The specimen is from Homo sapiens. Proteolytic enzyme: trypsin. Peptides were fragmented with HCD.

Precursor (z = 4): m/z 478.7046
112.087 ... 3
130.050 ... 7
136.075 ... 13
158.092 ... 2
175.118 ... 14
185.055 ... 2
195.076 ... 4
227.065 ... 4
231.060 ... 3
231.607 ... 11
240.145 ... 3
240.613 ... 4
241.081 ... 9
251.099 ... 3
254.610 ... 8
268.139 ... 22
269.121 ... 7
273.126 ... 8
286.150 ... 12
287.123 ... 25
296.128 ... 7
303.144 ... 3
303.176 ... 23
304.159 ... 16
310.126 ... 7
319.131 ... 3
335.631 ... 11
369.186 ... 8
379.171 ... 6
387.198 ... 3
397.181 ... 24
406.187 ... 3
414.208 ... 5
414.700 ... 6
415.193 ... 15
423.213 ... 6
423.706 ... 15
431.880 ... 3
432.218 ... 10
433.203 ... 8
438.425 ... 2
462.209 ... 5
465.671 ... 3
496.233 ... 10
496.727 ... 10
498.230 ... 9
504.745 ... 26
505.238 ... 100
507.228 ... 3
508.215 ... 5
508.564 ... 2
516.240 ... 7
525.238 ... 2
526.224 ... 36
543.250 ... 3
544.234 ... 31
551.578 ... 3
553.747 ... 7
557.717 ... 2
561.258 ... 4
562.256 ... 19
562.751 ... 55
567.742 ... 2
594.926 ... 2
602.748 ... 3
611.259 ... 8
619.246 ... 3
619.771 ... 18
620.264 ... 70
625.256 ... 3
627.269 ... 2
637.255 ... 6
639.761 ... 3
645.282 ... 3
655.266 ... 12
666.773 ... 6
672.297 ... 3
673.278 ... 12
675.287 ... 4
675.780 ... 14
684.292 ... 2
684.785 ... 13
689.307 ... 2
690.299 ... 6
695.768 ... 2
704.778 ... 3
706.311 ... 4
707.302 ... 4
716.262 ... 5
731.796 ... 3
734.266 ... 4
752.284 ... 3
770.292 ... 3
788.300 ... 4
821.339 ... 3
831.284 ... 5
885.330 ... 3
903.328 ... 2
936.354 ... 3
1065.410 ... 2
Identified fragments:
112.087  immonium R-NH3
136.075  immonium Y
158.092  y1-NH3
175.118  y1
231.060  internal-DD
268.139  b2-H2O
269.121  b2-NH3
286.150  b2
303.176  y2
387.198  a3
397.181  b3-H2O
414.208  y3-H2O
414.700  y6-H2O 2+
415.193  b3
423.706  y6 2+
432.218  y3
496.233  y7-H2O 2+
496.727  y7-NH3 2+
505.238  y7 2+
516.240  a4
526.224  b4-H2O
543.250  y4-H2O
544.234  b4
553.747  y8-H2O 2+
561.258  y4
562.751  y8 2+
594.926  y13 3+
602.748  b9-H2O 2+
611.259  y9-H2O 2+
620.264  y9 2+
645.282  a5
655.266  b5-H2O
672.297  y5-H2O
673.278  b5
675.780  y10-H2O 2+
684.785  y10 2+
690.299  y5
770.292  b6-H2O
788.300  b6
903.328  b7
Top candidate: EREEEDDYRQ[+0.9840]EEQR (95%)
Calculated mass: 1910.7878 Da | Precursor error: +0.8 ppm | Explained intensity: 63%